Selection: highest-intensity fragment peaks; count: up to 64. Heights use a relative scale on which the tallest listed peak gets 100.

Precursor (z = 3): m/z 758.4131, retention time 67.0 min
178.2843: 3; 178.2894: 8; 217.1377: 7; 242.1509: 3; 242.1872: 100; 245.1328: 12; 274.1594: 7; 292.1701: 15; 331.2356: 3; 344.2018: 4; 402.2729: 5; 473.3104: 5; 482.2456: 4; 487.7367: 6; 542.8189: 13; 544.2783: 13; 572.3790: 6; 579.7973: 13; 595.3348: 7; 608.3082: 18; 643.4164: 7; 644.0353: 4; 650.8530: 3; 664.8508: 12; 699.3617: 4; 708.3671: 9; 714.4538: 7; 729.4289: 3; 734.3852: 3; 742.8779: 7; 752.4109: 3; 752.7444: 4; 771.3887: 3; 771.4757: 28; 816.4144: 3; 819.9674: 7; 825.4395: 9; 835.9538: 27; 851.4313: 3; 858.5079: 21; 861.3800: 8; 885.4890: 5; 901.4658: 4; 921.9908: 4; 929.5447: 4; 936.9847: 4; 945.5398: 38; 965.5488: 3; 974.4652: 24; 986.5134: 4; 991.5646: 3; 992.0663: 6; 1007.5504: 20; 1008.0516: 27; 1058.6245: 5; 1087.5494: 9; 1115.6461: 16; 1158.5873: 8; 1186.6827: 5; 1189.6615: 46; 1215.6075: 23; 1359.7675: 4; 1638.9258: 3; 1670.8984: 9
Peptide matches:
1) RLM[Oxidation]EEEGILAGISSGAAVAAALK (99%)
Elemental formula: C97H169N27O33S
Calculated mass: 2272.2097 Da
Precursor mass error: +3.4 ppm
Intensity explained: 59%
Cleavages seen: 14 of 22
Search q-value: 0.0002
Protein: Cysteine synthase A (cysK, P0ABK6)
Protein positions: 261-283
Observed mass: 2272.217 Da
Peak identities:
242.1509 internal LAG
242.1872 y2-H2O+
331.2356 y3+
402.2729 y4+
473.3104 y5+
487.7367 b8++
544.2783 b9++
572.3790 y6+
579.7973 b10++
608.3082 b11++
643.4164 y7+
664.8508 b12++
699.3617 b13-H2O++
708.3671 b13++
714.4538 y8+
742.8779 b14-H2O++
752.4109 prec-H2O+++
752.7444 prec-NH3+++
771.3887 b15-H2O++
771.4757 y9+
851.4313 b17++
858.5079 y10+
861.3800 b7+
945.5398 y11+
974.4652 b8+
1058.6245 y12+
1087.5494 b9+
1115.6461 y13+
1158.5873 b10+
1186.6827 y14+
1215.6075 b11+

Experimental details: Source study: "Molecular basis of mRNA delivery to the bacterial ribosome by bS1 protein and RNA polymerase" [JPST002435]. The sample was sourced from Escherichia coli. The sample: fraction: peptide SEC fraction 7. The peptides result from digestion with trypsin. The spectra come from Orbitrap Fusion Lumos, and fragmentation was by HCD.